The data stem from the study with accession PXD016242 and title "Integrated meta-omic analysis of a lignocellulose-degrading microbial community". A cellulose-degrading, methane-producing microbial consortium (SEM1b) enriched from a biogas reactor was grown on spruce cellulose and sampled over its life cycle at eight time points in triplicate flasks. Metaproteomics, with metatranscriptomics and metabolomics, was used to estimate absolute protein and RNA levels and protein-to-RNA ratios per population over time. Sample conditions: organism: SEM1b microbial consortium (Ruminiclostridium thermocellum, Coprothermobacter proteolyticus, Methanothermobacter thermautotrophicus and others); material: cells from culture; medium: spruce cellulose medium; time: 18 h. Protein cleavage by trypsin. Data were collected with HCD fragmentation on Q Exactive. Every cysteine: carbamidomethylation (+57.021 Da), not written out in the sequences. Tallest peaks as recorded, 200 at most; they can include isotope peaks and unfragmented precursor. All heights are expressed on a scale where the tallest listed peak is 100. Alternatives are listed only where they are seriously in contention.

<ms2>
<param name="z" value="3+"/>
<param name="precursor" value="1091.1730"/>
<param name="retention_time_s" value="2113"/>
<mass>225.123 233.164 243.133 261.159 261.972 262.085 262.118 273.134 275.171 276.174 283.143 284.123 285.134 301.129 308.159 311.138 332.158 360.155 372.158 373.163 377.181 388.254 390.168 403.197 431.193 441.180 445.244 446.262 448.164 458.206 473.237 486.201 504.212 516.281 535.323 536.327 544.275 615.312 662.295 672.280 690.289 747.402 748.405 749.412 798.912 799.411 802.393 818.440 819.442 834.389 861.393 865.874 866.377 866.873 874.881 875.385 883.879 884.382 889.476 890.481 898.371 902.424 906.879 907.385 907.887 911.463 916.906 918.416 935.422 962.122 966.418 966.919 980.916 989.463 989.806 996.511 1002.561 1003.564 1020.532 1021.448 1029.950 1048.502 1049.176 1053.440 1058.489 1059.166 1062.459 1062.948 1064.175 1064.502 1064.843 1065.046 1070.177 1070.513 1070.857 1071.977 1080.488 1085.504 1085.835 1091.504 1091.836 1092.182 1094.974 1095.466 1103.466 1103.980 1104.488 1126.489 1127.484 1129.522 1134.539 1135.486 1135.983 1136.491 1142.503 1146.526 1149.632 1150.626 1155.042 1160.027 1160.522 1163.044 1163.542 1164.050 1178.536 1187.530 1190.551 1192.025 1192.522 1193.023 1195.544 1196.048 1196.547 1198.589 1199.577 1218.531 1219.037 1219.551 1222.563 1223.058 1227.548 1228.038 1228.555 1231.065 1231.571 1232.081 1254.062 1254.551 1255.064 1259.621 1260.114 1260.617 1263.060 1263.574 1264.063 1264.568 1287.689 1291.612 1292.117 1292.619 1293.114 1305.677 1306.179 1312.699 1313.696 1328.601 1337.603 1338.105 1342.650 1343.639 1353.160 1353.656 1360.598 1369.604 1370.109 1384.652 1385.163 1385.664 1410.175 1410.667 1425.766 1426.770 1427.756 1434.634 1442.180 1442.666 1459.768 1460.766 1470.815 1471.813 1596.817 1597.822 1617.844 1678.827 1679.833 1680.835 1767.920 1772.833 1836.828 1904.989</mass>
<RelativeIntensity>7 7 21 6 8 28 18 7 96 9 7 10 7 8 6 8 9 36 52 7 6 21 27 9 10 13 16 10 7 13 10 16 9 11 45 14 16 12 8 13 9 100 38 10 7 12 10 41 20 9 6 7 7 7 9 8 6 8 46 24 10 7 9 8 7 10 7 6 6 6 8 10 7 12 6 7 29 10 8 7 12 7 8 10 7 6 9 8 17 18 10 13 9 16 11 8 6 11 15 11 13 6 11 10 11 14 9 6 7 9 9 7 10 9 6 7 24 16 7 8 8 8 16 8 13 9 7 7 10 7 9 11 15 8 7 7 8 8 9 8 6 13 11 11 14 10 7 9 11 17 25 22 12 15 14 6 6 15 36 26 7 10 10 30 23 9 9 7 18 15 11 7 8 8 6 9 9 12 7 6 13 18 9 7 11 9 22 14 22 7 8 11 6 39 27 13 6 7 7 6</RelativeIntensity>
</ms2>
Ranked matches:
1. EIM[+15.9949]NWGSYM[+15.9949]HSHGLHFYFLAAPDFIAGK	99%
PTMs: oxidation on M3 and oxidation on M9 | Chemical formula: C153H211N37O40S2 | Calculated mass: 3270.5055 Da | Precursor error: -2.6 ppm | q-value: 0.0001 | Taxon: Methanothermobacter thermautotrophicus | Precursor neutral mass: 3270.497 Da
Peaks accounted for: 747.402 y7, 275.171 y3, 372.158 b3-H2O, 889.476 y9, 535.323 y5, 818.440 y8, 748.405 y7 iso1, 360.155 PDF internal, 1292.117 y23++ iso1, 1312.699 y12, 1002.561 y10, 262.085 M[+15.9949]N internal, 390.168 b3, 1292.619 y23++ iso2, 1260.114 y23-CH4SO++ iso1, 890.481 y9 iso1, 1149.632 y11, 1313.696 y12 iso1, 1260.617 y23-CH4SO++ iso2, 1459.768 y13, 388.254 y4, 243.133 b2, 819.442 y8 iso1, 1259.621 y23-CH4SO++, 1150.626 y11 iso1, 445.244 y9++, 544.275 PDFIA internal, 486.201 b4-H2O, 1291.612 y23++, 1085.835 p-NH3+++ iso1, 536.327 y5 iso1, 1460.766 y13 iso1, 672.280 b5-H2O, 458.206 FYF internal, 1263.060 b21++, 799.411 y14++ iso1, 1385.664 y24++ iso2, 1085.504 p-NH3+++, 1597.822 y14 iso1, 1135.983 b18++ iso1, 1192.522 b19++ iso1, 284.123 APD internal, 749.412 y7 iso2, 431.193 APDF internal, 1003.564 y10 iso1, 1053.440 b17-NH3++, 898.371 b15-NH3++, 473.237 PDFI internal, 906.879 b15++, 690.289 b5, 504.212 b4, 1136.491 b18++ iso2, 1385.163 y24++ iso1, 276.174 y3 iso1, 1384.652 y24++, 311.138 FY internal, 1219.037 b20-H2O++ iso1, 662.295 a5, 1596.817 y14, 301.129 NW internal, 907.385 b15++ iso1, 1192.025 b19++, 273.134 NW-CO internal, 1254.062 b21-H2O++, 798.912 y14++, 907.887 b15++ iso2, 373.163 b3-H2O iso1, 225.123 b2-H2O, 233.164 FL-CO internal, 285.134 HF internal, 1218.531 b20-H2O++, 448.164 M[+15.9949]NW internal, 283.143 FY-CO internal, 1293.114 y23++ iso3, 1193.023 b19++ iso2, 1135.486 b18++, 1227.548 b20++, 261.159 FL internal